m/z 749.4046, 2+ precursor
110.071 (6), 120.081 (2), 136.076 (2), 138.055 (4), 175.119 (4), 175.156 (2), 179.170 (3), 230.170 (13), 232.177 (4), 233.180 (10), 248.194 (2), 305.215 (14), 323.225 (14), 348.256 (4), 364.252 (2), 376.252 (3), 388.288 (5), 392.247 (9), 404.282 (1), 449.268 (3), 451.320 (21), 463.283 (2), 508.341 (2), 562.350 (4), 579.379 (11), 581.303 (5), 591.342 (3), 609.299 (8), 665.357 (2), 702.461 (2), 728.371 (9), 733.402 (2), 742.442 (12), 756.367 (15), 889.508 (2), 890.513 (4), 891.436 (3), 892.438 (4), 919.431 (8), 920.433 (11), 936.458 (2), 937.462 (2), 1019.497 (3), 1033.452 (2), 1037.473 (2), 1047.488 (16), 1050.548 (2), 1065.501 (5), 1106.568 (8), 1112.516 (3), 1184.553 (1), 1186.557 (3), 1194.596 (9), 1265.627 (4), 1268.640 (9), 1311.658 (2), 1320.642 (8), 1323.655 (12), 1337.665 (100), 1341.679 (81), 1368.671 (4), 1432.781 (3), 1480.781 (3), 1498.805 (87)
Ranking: {"[TMTpro]-SGC[Carbamidomethyl]FYQK[TMTpro]": "99%"}
Chemical formula: C55[13C]14H106N12[15N]4O18S
Precursor error: +0.2 ppm
Backbone bonds with an ion: 6 of 6
Protein: Myelin-associated oligodendrocyte basic protein (Mobp, Q63327)
Position in protein: 49-55
Organism: Rattus norvegicus
Neutral mass: 1496.795 Da
Explained peaks: y_1 (451.320), y_2 (579.379), y_3 (742.442), y_4 (889.508), y_6 (1106.568), b_1 (392.247), b_2 (449.268), b_3 (609.299), b_4 (756.367), b_5 (919.431), b_6 (1047.488), y_2-NH3 (562.350), a_1 (364.252), a_3 (581.303), a_4 (728.371), a_5 (891.436), a_6 (1019.497), imm F (120.081), imm Y (136.076), intact tag (305.215)

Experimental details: Taxon: Rattus norvegicus. Recorded for this sample: material: hippocampus; time: aged (70 weeks old at start); tmt mix: ethanol gavage and water gavage rats; fraction: 13. Protein cleavage by trypsin. What were the spectra measured on? Q Exactive HF.